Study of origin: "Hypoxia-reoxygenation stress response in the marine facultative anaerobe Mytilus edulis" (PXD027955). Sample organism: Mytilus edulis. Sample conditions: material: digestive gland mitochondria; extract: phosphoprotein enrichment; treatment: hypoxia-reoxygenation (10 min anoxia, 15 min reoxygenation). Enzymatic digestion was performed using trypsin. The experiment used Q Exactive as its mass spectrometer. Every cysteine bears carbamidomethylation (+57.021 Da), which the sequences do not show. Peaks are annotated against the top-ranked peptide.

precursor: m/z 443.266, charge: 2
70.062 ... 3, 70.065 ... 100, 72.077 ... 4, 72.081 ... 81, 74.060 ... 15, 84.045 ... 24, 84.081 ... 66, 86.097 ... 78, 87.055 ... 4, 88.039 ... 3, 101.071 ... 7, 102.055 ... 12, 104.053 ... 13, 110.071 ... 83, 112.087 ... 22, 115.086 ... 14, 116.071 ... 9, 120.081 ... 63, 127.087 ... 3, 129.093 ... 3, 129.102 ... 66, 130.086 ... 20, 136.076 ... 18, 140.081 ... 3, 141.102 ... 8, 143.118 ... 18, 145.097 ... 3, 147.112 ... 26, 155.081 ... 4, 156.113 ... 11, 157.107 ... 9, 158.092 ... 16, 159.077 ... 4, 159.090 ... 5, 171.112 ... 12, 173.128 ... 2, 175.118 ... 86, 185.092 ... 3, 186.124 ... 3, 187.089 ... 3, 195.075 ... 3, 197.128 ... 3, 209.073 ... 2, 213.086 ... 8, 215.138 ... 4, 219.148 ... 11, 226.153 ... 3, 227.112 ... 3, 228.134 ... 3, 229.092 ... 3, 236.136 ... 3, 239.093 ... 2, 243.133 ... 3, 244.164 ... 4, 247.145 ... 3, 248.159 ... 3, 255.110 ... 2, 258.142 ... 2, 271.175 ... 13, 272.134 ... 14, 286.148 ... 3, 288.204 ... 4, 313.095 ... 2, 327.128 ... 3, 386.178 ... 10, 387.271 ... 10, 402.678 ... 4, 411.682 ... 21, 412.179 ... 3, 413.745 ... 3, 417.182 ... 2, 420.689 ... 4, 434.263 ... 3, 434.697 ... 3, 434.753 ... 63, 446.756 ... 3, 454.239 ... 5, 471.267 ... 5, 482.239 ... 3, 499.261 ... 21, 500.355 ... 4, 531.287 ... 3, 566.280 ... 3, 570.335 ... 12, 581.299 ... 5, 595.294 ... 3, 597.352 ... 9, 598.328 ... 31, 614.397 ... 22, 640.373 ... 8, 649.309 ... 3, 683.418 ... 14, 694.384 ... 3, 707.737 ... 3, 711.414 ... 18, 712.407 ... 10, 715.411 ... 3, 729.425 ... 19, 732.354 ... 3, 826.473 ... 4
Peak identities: {"y1": 175.118, "y2": 288.204, "y3": 387.271, "y4": 500.355, "y5": 614.397, "y6": 729.425, "b2": 272.134, "b3": 386.178, "b4": 499.261, "b5": 598.328, "b6": 711.414, "y1-H2O": 157.107, "y1-NH3": 158.092, "y2-NH3": 271.175, "b2-NH3": 255.110, "b4-NH3": 482.239, "b5-NH3": 581.299, "b6-NH3": 694.384, "a4": 471.267, "a5": 570.335, "a6": 683.418, "p-H2O 2+": 434.263, "p-NH3 2+": 434.753, "imm. V": 72.081, "imm. L/I": 86.097, "imm. N": 87.055, "imm. D": 88.039, "imm. R-NH3": 112.087}
Match: RDNIVLR - 0.99
Modified residues: none
Calculated mass: 884.5192 Da
Cleavages seen: 6 of 6
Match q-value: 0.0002
Protein match: HUGT (MEDL_42538, A0A8S3T7P7)
Position in protein: 700-706
Order not shown by the fragments: none